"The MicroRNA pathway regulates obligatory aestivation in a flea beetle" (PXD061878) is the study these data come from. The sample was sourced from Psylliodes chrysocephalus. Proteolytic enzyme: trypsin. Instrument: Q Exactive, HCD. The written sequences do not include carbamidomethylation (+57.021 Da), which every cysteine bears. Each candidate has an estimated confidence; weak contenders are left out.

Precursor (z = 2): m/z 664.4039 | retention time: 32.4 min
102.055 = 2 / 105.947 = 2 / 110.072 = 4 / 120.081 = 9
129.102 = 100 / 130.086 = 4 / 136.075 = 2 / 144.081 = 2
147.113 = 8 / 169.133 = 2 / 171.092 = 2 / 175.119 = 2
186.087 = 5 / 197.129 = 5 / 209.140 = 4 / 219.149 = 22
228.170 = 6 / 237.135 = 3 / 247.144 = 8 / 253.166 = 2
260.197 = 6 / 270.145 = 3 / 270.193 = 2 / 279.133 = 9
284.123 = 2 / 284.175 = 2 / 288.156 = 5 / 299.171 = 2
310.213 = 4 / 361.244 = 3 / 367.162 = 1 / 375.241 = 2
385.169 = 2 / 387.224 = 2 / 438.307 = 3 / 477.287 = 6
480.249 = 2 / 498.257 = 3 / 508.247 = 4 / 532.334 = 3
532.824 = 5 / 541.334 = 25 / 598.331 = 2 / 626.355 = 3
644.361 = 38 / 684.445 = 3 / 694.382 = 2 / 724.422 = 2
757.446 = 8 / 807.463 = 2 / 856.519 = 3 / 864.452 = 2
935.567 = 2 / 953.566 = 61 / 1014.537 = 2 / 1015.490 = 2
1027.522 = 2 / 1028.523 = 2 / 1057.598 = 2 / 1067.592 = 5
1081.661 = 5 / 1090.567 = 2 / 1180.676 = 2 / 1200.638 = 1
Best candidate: FVKPVIPGETLK
P(correct): 99%
Monoisotopic mass: 1326.7911 Da | Error: +1.6 ppm | Bonds covered: 8 of 11 | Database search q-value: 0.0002 | Protein match: Peroxisomal multifunctional enzyme type 2 (PSYICH_LOCUS8535, A0A9P0GF57) | Taxon: Psylliodes chrysocephalus | Neutral mass: 1326.793 Da | Stretches of unproven order: F1-V2, P7-E9
Labelled peaks:
| m/z | ion |
|---|---|
| 102.055 | E immonium |
| 120.081 | F immonium |
| 129.102 | y1-H2O |
| 130.086 | y1-NH3 |
| 147.113 | y1 |
| 169.133 | internal PV-CO |
| 197.129 | internal PV |
| 219.149 | a2 |
| 228.170 | internal VK |
| 247.144 | b2 |
| 260.197 | y2 |
| 284.123 | internal PGE |
| 310.213 | internal PVI |
| 361.244 | y3 |
| 375.241 | b3 |
| 385.169 | internal PGET |
| 438.307 | internal KPVI |
| 477.287 | y9++ |
| 498.257 | internal PGETL |
| 532.334 | y10-H2O++ |
| 532.824 | y10-NH3++ |
| 541.334 | y10++ |
| 626.355 | y6-H2O |
| 644.361 | y6 |
| 684.445 | b6 |
| 757.446 | y7 |
| 856.519 | y8 |
| 953.566 | y9 |
| 1081.661 | y10 |